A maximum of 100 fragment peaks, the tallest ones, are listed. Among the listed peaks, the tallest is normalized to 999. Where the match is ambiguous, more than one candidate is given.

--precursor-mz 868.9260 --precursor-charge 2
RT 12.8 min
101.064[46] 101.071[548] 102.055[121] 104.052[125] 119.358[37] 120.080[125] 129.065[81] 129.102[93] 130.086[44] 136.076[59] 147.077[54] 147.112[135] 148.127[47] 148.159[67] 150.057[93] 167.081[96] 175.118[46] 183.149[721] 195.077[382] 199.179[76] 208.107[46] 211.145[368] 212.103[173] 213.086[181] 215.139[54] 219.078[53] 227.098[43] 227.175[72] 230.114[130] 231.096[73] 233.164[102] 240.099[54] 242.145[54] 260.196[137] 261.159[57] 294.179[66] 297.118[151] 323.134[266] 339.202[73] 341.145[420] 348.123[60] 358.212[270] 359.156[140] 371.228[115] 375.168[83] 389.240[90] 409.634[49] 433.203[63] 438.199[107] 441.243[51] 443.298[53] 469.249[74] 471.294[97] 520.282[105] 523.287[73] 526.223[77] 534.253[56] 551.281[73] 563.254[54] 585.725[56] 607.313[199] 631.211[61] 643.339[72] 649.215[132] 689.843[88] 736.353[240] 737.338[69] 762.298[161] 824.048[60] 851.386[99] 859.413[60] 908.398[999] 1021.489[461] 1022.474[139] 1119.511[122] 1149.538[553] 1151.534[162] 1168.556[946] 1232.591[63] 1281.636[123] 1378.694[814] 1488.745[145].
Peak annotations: y1 (147.11), y2 (260.20), y3 (389.24), y4 (520.28), y5 (607.31), y6 (736.35), y7 (851.39), y8 (908.40), y9 (1021.49), y10 (1168.56), y11 (1281.64), y12 (1378.69), y12^2 (689.84), b2 (231.10), b3 (359.16), y1-H2O (129.10), y1-NH3 (130.09), y3-H2O (371.23), y10-NH3 (1151.53), y13-H2O (1488.75), b2-H2O (213.09), b3-H2O (341.15), b4-H2O (438.20), b5-H2O (551.28), a1 (102.06), internal PI-CO (183.15), internal PI (211.15), internal TQ-H2O (212.10), internal SM (219.08), internal TQ (230.11), internal IF-CO (233.16), internal IF (261.16), internal QPI (339.20), internal ESM (348.12), internal PIF (358.21), internal PIFL (471.29), immonium Q (101.07), immonium M (104.05), immonium F (120.08)
Candidates:
* ETQPIFLGDESMEIK | 99%
Mods: none; Elemental formula: C76H121N17O27S; Error: +2.1 ppm; Matched intensity: 69%; Bonds covered: 13 of 14; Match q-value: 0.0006; Observed mass: 1735.837 Da

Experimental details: The digesting enzyme was trypsin. The experiment used Orbitrap Fusion Lumos as its mass spectrometer.